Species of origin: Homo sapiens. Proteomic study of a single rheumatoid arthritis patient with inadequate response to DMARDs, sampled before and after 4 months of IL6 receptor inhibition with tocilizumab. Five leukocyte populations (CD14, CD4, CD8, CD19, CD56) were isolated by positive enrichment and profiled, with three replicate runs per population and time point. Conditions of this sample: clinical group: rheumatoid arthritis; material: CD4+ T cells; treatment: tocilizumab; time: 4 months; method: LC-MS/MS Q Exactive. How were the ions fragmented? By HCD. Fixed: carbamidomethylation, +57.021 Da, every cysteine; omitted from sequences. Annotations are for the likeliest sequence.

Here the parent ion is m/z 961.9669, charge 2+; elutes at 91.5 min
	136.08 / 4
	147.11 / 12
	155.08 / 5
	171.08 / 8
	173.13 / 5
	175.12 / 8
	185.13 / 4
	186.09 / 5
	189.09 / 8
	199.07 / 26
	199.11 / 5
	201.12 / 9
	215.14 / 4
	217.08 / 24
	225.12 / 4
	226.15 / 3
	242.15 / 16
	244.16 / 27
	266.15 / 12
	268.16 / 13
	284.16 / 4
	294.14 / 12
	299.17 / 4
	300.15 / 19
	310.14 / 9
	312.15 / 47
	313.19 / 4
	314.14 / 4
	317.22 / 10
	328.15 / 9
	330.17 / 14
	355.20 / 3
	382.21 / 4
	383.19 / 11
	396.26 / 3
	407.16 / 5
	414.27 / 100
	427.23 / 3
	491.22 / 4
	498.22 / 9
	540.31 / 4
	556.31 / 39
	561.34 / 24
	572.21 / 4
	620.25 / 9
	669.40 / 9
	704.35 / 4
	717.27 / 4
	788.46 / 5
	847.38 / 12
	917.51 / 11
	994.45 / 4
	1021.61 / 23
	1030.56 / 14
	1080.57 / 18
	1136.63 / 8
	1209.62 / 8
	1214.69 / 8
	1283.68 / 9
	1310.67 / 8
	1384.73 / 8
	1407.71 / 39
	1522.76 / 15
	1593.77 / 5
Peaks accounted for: immonium Y (136.08), y1 (147.11), PG internal (155.08), SL-CO internal (173.13), LA internal (185.13), a2 (189.09), b2-H2O (199.07), PT internal (199.11), SL internal (201.12), b2 (217.08), PGL internal (268.16), LAD internal (300.15), PTE-H2O internal (310.14), b3-H2O (312.15), y3 (317.22), PTE internal (328.15), b3 (330.17), b4-H2O (383.19), y4-H2O (396.26), YEN internal (407.16), y4 (414.27), b5-H2O (498.22), y5 (561.34), PTEYE internal (620.25), y12++ (704.35), y7 (788.46), y8 (917.51), y9 (1080.57), y10 (1209.62), y11 (1310.67), y12 (1407.71), y13 (1522.76), y14 (1593.77)
Assignment: ESLADPTEYENLFPGLK
Confidence in the match: near certain, 99%
Other contenders: none
PTMs: none
Theoretical neutral mass: 1921.9309 Da
Mass error: -6.1 ppm
Intensity explained: 64%
Bonds covered: 13 of 16
Protein: Coatomer subunit beta' (COPB2, P35606)
Position in protein: 786-802
Protein's organism: Homo sapiens
Observed mass: 1921.919 Da
Order not fixed by the main ion series: E1-S2, N11-L12, G15-L16